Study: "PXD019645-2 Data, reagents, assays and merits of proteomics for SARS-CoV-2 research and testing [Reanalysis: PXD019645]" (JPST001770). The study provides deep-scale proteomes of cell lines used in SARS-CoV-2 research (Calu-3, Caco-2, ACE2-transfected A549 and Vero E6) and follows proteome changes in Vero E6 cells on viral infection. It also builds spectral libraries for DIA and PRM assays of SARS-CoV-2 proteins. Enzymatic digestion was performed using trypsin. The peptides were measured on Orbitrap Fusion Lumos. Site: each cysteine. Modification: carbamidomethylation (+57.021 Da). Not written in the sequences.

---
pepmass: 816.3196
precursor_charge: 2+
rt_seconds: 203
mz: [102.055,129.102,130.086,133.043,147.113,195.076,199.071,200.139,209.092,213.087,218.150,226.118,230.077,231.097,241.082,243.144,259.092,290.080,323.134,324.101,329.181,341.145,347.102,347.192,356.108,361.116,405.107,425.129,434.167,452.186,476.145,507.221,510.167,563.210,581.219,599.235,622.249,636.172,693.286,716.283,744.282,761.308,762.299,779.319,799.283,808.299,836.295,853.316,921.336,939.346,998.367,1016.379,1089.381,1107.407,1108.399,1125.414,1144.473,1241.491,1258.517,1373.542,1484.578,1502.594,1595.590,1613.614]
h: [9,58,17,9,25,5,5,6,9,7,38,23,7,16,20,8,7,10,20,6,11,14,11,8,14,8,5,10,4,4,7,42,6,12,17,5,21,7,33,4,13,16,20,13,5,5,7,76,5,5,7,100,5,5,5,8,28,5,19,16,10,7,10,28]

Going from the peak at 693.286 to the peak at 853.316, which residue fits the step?
The distance between the peaks is 160.030, which fits the residue mass of cysteine (C) with carbamidomethylation, 160.031.

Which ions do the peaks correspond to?
mz,ion
147.11,y1 +K
218.15,y2 +A
347.19,y3 +E
507.22,y4 +C
622.25,y5 +D
693.29,y6 +A
853.32,y7 +C
1016.38,y8 +Y
1144.47,y9 +K
1258.52,y10 +N
1373.54,y11 +D
1502.59,y12 +E
259.09,b2 +EE
779.32,b6
939.35,b7 +C
1125.41,b9 +AD
563.21,b9++
129.10,y1-H2O
130.09,y1-NH3
200.14,y2-H2O
329.18,y3-H2O
836.30,y7-NH3
998.37,y8-H2O
1241.49,y10-NH3
1484.58,y12-H2O
241.08,b2-H2O
356.11,b3-H2O
599.24,b5-NH3
761.31,b6-H2O
762.30,b6-NH3
921.34,b7-H2O
1107.41,b9-H2O
102.06,a1
231.10,a2
230.08,int DN
243.14,int NK
290.08,int CE
324.10,int YC
347.10,int CAD
361.12,int CEA
405.11,int DCE
476.15,int ADCE
510.17,int YCAD
133.04,imm. C(cam)

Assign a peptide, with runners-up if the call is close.
EEDNKYCADCEAK, 0.99

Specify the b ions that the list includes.
b2, b6, b7 and b9.

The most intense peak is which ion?
At m/z 1016.379: y8, corresponding to the last 8 residues (YCADCEAK), charge 1+.

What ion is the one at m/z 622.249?
m/z 622.249 represents y5, namely the last 5 residues (DCEAK), charge 1+.

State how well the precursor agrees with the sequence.
m/z calculated: 816.3192. Resulting error: +0.4 ppm.